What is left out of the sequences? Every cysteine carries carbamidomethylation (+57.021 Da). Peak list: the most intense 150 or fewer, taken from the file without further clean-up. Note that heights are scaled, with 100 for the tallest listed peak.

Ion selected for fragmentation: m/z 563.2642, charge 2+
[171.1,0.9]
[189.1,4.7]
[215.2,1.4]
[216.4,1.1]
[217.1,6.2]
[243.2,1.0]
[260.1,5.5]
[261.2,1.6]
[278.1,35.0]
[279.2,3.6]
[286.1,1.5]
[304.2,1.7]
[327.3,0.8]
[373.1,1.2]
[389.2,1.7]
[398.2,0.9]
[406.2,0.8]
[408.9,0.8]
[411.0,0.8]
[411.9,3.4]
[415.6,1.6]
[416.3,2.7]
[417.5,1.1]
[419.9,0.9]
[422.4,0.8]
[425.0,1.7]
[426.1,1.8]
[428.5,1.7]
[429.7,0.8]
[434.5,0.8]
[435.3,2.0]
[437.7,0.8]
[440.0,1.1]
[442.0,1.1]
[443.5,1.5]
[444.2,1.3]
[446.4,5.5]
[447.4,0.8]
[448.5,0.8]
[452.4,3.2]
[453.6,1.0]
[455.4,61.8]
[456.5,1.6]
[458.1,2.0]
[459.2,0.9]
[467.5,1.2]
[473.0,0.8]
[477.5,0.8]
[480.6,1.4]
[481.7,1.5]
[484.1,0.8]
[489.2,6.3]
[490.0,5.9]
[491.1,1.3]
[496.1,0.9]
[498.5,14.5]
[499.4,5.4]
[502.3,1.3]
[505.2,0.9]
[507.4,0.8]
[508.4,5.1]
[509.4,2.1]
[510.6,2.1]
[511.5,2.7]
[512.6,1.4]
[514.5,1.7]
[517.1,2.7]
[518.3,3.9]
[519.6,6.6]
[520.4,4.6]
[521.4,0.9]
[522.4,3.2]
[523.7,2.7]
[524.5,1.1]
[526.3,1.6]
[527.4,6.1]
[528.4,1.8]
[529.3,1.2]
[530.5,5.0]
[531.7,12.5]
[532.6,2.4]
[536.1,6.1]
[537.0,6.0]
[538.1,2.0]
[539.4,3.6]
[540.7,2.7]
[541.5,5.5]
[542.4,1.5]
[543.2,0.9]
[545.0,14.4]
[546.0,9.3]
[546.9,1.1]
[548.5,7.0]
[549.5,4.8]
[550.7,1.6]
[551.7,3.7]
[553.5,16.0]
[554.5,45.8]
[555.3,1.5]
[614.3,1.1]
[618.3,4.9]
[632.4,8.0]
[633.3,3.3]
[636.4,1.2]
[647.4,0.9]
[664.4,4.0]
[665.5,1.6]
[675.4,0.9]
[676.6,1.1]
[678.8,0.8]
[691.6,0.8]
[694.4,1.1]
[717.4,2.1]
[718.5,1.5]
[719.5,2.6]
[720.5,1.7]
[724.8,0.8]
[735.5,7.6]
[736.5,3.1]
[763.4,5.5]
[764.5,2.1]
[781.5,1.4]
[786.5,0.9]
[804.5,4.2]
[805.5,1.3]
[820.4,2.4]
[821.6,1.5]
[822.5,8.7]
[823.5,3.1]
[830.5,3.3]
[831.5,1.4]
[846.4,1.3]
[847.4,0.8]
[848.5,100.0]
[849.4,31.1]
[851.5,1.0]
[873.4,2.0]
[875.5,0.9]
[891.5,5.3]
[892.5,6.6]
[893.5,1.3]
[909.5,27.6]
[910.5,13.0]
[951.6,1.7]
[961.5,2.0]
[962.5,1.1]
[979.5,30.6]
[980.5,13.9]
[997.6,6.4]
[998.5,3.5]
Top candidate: SESSARTEMK [99%]
Modifications: none; Chemical formula: C43H76N14O19S; Calculated mass: 1124.5132 Da; Precursor mass error: +0.6 ppm; Share of listed intensity explained: 58%; Cleavages seen: 8 of 9; Protein: Antitoxin EndoAI (ndoAI, P96621); Measured neutral mass: 1124.514 Da; Order not fixed by the main ion series: S1-E2
What each peak is: b8 848.5 | y8 2+ 455.4 | parent-H2O 2+ 554.5 | y2 278.1 | b8 isotope 849.4 | b9 979.5 | y8 909.5 | b9 isotope 980.5 | y8 isotope 910.5 | y7 822.5 | y6 735.5 | y8-NH3 892.5 | b2 217.1 | y8-H2O 891.5 | y4 508.4 | b6 618.3 | a2 189.1 | y7-H2O 804.5 | y5 664.4 | b8-H2O 830.5 | y7 isotope 823.5 | y6 isotope 736.5 | b7 719.5 | a8 820.4 | y6-H2O 717.4 | y4 isotope 509.4 | b9-H2O 961.5 | y5 isotope 665.5 | b8-H2O isotope 831.5 | y8-NH3 isotope 893.5 | b9-H2O isotope 962.5

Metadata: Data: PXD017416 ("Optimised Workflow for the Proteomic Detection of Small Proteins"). This one is from Bacillus subtilis subsp. subtilis str. 168. The digest was prepared with trypsin. Fragmentation | CID. Fragments were measured at unit resolution, so match them within 0.5 m/z.